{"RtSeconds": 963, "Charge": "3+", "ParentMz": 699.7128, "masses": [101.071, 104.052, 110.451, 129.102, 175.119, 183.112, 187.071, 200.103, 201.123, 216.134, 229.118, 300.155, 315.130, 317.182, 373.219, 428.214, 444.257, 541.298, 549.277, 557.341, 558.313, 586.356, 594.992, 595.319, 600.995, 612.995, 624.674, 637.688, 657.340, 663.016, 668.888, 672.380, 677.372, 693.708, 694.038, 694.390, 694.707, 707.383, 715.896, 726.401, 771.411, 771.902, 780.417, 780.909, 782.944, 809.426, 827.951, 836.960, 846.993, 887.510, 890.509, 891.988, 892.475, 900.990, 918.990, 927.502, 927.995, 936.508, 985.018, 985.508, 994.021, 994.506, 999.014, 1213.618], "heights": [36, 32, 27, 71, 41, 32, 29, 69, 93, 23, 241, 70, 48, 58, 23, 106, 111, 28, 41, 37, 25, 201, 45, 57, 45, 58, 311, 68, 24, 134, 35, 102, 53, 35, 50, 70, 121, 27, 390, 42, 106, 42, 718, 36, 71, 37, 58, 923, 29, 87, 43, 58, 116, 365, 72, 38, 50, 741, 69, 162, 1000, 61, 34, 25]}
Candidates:
1) ADMSKLDKTGLKDHLAPTR: probable, 90%
Modifications: none
Elemental formula: C89H153N27O29S
Theoretical neutral mass: 2096.1048 Da
Precursor error: +5.6 ppm
Share of listed intensity explained: 9%
Bonds covered: 11 of 18
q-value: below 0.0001
Protein: Fe-S metabolism associated SufE (Amuc_1753, B2UML5)
Position in protein: 99-117
Protein's organism: Akkermansia muciniphila
Measured neutral mass: 2096.117 Da
Ion assignments:
104.052  immonium M
175.119  y1+
187.071  b2+
373.219  y3+
444.257  y4+
557.341  y5+
637.688  y17+++
668.888  y12++
677.372  y6-NH3+
693.708  parent-H2O+++
694.038  parent-NH3+++
726.401  y13++
782.944  y14++
809.426  y7+
846.993  y15++
890.509  y16++
Further peaks fit a co-eluting peptide: IDAQLESGDRKPIKTWSR/3 at m/z 700.71, with b2+ 229.118, b3+ 300.155, b4+ 428.214, b5+ 541.298, y4+ 549.277, y7+ 887.510, b11+ 1213.618

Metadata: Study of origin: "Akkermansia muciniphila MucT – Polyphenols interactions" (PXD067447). In terms of species, the sample is from Akkermansia muciniphila ATCC BAA-835. Recorded for this sample: strain: MucT (ATCC BAA-835); material: cells; medium: basal medium; treatment: vehicle control; time: 21 h. The digestion used trypsin. MS/MS on Orbitrap Exploris 480, fragmentation by HCD.